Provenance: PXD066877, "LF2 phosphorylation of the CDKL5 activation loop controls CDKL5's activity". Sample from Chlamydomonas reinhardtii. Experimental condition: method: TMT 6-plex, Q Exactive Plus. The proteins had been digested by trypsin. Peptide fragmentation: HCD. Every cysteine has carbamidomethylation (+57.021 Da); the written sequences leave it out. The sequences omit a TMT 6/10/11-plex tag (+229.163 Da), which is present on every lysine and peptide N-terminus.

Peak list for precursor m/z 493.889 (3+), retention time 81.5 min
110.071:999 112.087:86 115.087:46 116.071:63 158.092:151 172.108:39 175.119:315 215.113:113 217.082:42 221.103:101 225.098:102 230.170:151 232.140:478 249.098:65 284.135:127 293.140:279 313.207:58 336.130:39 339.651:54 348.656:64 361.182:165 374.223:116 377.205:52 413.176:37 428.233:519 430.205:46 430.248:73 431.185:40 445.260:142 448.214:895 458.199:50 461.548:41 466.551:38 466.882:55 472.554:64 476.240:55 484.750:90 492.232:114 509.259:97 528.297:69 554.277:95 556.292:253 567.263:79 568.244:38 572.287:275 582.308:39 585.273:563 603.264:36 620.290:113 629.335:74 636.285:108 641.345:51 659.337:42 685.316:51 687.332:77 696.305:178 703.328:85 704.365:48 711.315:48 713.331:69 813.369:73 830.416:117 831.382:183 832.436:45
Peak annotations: 175.119 y1 +R; 232.140 y2 +G; 361.182 y3 +E; 448.214 y4 +S; 585.273 y5 +H; 293.140 y5++; 713.331 y6 +Q; 377.205 b1 +M(+15.99); 492.232 b2 +D; 620.290 b3 +Q; 158.092 y1-NH3; 215.113 y2-NH3; 430.205 y4-H2O; 431.185 y4-NH3; 567.263 y5-H2O; 568.244 y5-NH3; 284.135 y5-H2O++; 696.305 y6-NH3; 348.656 y6-NH3++; 428.233 b2-CH4SO; 556.292 b3-CH4SO; 603.264 b3-NH3; 703.328 b4-CH4SO; 831.382 b5-CH4SO; 472.554 precursor-CH4SO+++; 217.082 int. SE; 225.098 int. HS; 110.071 imm H; 112.087 imm R-NH3; 230.170 tag ion
ID: M(+15.99)DQM(+15.99)QHSEGR
Est. probability: 0.99
Modifications: oxidation on M1 and oxidation on M4; Chemical formula: C54[13C]4H95N18[15N]O22S2; Intensity explained: 72%; Cleavages seen: 9 of 9; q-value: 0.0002; Precursor neutral mass: 1478.645 Da; Order not fixed by the main ion series: none